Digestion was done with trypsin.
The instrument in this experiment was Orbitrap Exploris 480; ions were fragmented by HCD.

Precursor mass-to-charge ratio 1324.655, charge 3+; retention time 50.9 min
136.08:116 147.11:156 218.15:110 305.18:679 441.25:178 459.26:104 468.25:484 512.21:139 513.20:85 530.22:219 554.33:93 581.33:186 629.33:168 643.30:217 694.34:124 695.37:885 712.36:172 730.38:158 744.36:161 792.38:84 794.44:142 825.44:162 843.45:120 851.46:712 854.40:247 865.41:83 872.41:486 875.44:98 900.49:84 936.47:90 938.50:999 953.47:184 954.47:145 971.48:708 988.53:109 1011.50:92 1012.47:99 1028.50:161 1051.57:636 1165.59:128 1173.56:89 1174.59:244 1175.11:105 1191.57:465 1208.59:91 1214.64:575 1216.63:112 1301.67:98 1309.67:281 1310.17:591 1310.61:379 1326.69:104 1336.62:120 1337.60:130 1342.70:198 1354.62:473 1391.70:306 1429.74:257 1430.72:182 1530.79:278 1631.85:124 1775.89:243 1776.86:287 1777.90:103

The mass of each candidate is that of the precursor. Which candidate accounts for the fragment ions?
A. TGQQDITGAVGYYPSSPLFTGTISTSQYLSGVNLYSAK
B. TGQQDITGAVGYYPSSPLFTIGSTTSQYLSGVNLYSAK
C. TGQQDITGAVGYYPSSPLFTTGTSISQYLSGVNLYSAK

Candidate B: TGQQDITGAVGYYPSSPLFTIGSTTSQYLSGVNLYSAK. Per candidate, the matched b and y ions number 23 for A, 25 for B and 22 for C.

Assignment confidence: confident, 99%
Fragment matches: [(136.08, "immonium Y"), (147.11, "y1"), (218.15, "y2"), (305.18, "y3"), (459.26, "int PLFT"), (468.25, "y4"), (512.21, "b5-H2O"), (513.20, "b5-NH3"), (530.22, "b5"), (581.33, "y5"), (629.33, "int PSSPLF"), (643.30, "b6"), (695.37, "y6"), (744.36, "b7"), (794.44, "y7"), (851.46, "y8"), (854.40, "b9-H2O"), (872.41, "b9"), (936.47, "y18-NH3²⁺"), (938.50, "y9"), (953.47, "b10-H2O"), (954.47, "b10-NH3"), (971.48, "b10"), (1028.50, "b11"), (1051.57, "y10"), (1165.59, "y22-NH3²⁺"), (1173.56, "b12-H2O"), (1191.57, "b12"), (1214.64, "y11"), (1309.67, "y25²⁺"), (1310.17, "y25²⁺+i"), (1336.62, "b13-H2O"), (1337.60, "b13-NH3"), (1342.70, "y12"), (1354.62, "b13"), (1429.74, "y13"), (1530.79, "y14"), (1631.85, "y15"), (1775.89, "y17")]